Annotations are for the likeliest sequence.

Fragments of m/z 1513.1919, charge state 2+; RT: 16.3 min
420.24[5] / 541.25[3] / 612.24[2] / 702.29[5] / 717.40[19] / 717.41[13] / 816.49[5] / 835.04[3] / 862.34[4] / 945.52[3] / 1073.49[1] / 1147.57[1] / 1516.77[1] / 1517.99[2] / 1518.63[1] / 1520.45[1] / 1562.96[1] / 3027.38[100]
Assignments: 420.24 y4; 717.41 y7 +PTV; 816.49 y8 +V; 945.52 y9 +E; 1147.57 y11 +DS; 702.29 b6; 1073.49 b9-H2O
ID: ELQSEDFELEEEAESLDSEVPTVSVSK
How sure: toss-up, 60%
Other possibilities: something else (toss-up, 40%)

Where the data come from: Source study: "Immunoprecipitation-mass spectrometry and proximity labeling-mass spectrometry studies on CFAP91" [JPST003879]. Taxon: Mus musculus. Conditions of this sample: method: nanoLC-MS/MS, timsTOF Pro. The protease used was trypsin.